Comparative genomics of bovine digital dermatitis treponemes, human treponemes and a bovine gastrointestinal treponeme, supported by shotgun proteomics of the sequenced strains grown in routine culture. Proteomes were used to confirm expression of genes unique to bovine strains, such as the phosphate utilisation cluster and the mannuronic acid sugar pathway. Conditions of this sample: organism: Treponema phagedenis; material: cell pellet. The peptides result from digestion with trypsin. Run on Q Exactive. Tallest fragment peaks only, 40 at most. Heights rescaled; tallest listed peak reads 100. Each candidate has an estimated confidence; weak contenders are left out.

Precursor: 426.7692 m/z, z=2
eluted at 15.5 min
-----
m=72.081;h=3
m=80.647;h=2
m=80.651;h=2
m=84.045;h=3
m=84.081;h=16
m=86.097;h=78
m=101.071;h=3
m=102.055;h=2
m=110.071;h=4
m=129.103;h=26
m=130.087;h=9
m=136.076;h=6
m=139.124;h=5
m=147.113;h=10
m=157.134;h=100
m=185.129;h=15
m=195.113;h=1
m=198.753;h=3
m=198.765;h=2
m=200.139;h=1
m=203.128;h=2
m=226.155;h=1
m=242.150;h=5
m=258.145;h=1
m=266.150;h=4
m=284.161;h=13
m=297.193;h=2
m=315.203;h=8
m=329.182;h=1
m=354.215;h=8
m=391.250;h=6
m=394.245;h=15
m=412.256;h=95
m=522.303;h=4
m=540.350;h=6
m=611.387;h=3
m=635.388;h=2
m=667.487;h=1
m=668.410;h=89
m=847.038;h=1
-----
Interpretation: AIGAKPPAK (0.99)
Modified residues: none
Monoisotopic mass: 851.5229 Da
Intensity explained: 90%
From protein: Aldehyde-alcohol dehydrogenase (adhE, A0A0B7H3C5)
Position in protein: 872-880
Neutral mass: 851.524 Da
Order taken from the database: none
Peaks accounted for:
-----
m=72.081;h=3 "unassigned"
m=80.647;h=2 "unassigned"
m=80.651;h=2 "unassigned"
m=84.045;h=3 "unassigned"
m=84.081;h=16 "immonium K-17"
m=86.097;h=78 "immonium L/I"
m=101.071;h=3 "unassigned"
m=102.055;h=2 "unassigned"
m=110.071;h=4 "unassigned"
m=129.103;h=26 "y1-18"
m=130.087;h=9 "y1-17"
m=136.076;h=6 "unassigned"
m=139.124;h=5 "unassigned"
m=147.113;h=10 "y1"
m=157.134;h=100 "a2"
m=185.129;h=15 "b2"
m=195.113;h=1 "PP internal"
m=198.753;h=3 "unassigned"
m=198.765;h=2 "unassigned"
m=200.139;h=1 "y2-18"
m=203.128;h=2 "unassigned"
m=226.155;h=1 "KP internal"
m=242.150;h=5 "b3"
m=258.145;h=1 "unassigned"
m=266.150;h=4 "PPA internal"
m=284.161;h=13 "unassigned"
m=297.193;h=2 "y3-18"
m=315.203;h=8 "y3"
m=329.182;h=1 "unassigned"
m=354.215;h=8 "GAKP internal"
m=391.250;h=6 "y8^2+"
m=394.245;h=15 "y4-18"
m=412.256;h=95 "y4"
m=522.303;h=4 "unassigned"
m=540.350;h=6 "y5"
m=611.387;h=3 "y6"
m=635.388;h=2 "b7"
m=667.487;h=1 "unassigned"
m=668.410;h=89 "y7"
m=847.038;h=1 "unassigned"
-----